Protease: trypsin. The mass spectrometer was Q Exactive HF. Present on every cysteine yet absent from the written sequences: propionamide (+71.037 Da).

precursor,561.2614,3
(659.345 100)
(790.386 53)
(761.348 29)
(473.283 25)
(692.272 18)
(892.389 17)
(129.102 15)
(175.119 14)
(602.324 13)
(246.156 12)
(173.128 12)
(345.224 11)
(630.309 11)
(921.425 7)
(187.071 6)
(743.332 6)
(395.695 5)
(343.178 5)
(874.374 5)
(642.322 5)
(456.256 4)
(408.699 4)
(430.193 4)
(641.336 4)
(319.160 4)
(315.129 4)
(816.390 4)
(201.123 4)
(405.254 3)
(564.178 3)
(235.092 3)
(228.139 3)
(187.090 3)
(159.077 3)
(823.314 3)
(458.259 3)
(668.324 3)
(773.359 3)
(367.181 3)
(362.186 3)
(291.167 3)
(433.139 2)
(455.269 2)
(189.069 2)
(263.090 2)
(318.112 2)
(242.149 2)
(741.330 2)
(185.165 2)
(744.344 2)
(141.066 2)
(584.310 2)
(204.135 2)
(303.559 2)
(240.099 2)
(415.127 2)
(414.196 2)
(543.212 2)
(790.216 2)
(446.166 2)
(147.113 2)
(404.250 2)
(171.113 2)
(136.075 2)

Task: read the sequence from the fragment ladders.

The uncharged mass of the precursor at m/z 561.2614 (3+) is 1680.762 Da.

y-ion series, C-terminus onward, starting at 19.018 (water plus a proton):
y1 175.119: +156.101 = R
y2 246.156: +71.037 = A
y3 345.224: +99.068 = V
y4 473.283: +128.059 = Q
y5 602.324: +129.041 = E
y6 659.345: +57.021 = G
y7 790.386: +131.041 = M
y8 921.425: +131.039 = M
MH+ - last y ion: 760.34 = an unassigned stretch

b ions in order from the N-terminus, measured from a proton (1.007):
b2 201.123: +200.116 = a gap that could be L/I + S, or T + V
b4 458.259: +257.136 = a gap that could be A + W, or E + K, or R + T
b6 630.309: +172.050 = a gap that could be D + G
b7 761.348: +131.039 = M
b8 892.389: +131.041 = M

So far the sequence reads <gap 200.116><gap 257.136><gap 172.050>MMMGEQVAR, with masses in place of the unread parts.

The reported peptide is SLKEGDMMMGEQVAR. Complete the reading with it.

200.116 Da is SL, whose residues add up to 200.116.
257.136 Da is KE, whose residues add up to 257.138.
172.050 Da is GD, whose residues add up to 172.048.
Its calculated mass is 1680.763 Da, and the precursor gives 1680.762.

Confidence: very strong
Peak labels: {"159.077": "EG-CO internal", "171.113": "VA internal", "173.128": "a2", "175.119": "y1", "187.071": "EG internal", "189.069": "MG internal", "201.123": "b2", "235.092": "MM-CO internal", "246.156": "y2", "263.090": "MM internal", "315.129": "GEQ internal", "318.112": "MGE internal", "345.224": "y3", "395.695": "y7++", "414.196": "GEQV internal", "430.193": "KEGD internal", "433.139": "EGDM internal", "446.166": "MGEQ internal", "455.269": "y4-H2O", "456.256": "y4-NH3", "458.259": "b4", "473.283": "y4", "584.310": "y5-H2O", "602.324": "y5", "630.309": "b6", "641.336": "y6-H2O", "642.322": "y6-NH3", "659.345": "y6", "741.330": "y13++", "743.332": "b7-H2O", "761.348": "b7", "773.359": "y7-NH3", "790.386": "y7", "874.374": "b8-H2O", "892.389": "b8", "921.425": "y8"}